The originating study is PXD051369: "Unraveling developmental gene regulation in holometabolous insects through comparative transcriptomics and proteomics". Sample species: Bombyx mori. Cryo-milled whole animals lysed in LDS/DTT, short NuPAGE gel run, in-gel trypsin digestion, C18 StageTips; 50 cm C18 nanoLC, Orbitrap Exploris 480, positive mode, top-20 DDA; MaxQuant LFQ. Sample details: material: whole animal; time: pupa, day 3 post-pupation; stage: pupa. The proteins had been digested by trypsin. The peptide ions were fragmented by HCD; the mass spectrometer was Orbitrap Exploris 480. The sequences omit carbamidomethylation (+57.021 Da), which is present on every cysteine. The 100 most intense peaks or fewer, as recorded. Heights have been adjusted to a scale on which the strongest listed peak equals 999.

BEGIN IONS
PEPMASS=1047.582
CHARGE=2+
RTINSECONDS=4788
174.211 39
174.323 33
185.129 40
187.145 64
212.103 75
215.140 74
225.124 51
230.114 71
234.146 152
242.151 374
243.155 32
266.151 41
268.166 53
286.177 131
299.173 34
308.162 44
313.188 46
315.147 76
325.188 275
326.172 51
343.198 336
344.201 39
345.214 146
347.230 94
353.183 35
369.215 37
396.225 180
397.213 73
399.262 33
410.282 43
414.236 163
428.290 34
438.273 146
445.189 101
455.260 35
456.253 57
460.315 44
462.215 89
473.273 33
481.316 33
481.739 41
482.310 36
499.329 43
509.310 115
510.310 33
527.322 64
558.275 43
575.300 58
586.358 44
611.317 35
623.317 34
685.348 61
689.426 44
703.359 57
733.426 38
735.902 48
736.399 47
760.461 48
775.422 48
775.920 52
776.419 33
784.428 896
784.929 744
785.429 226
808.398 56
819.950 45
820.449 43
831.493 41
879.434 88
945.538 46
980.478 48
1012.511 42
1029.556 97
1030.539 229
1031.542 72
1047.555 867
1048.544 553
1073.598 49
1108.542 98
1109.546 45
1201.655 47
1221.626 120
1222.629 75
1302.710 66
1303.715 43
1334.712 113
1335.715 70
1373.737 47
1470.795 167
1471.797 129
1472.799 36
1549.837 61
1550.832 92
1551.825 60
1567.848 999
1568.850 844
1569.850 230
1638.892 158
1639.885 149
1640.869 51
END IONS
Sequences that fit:
#1 LQTIAPPATQQNAATQIISK - 99%
Mods: none | Chemical formula: C91H156N26O30 | Theoretical neutral mass: 2093.1481 Da | Explained intensity: 67% | Bond coverage: 16 of 19 | Measured neutral mass: 2093.149 Da | Residues the ladder does not order: L1-Q2, T15-Q16, S19-K20
Explained peaks:
- 185.129: IA internal
- 187.145: TI-CO internal
- 212.103: QT-H2O internal
- 215.140: TI internal
- 225.124: b2-NH3
- 230.114: QT internal
- 234.146: y2
- 242.151: b2
- 243.155: b2+i
- 266.151: APP internal
- 268.166: TIA-H2O internal
- 286.177: TIA internal
- 325.188: b3-H2O
- 326.172: b3-NH3
- 343.198: b3
- 344.201: b3+i
- 347.230: y3
- 414.236: QTIA internal
- 438.273: b4-H2O
- 460.315: y4
- 499.329: a5
- 509.310: b5-H2O
- 510.310: b5-H2O+i
- 527.322: b5
- 623.317: PPATQQ internal
- 689.426: y6
- 735.902: y14^2
- 736.399: y14^2+i
- 760.461: y7
- 775.422: y15-H2O^2
- 775.920: y15-NH3^2
- 776.419: y15-NH3^2+i
- 784.428: y15^2
- 784.929: y15^2+i
- 785.429: y15^2+2i
- 819.950: y16^2
- 820.449: y16^2+i
- 831.493: y8
- 945.538: y9
- 1073.598: y10
- 1201.655: y11
- 1302.710: y12
- 1303.715: y12+i
- 1334.712: b13
- 1335.715: b13+i
- 1373.737: y13
- 1470.795: y14
- 1471.797: y14+i
- 1472.799: y14+2i
- 1549.837: y15-H2O
- 1550.832: y15-NH3
- 1551.825: y15-NH3+i
- 1567.848: y15
- 1568.850: y15+i
- 1569.850: y15+2i
- 1638.892: y16
- 1639.885: y16+i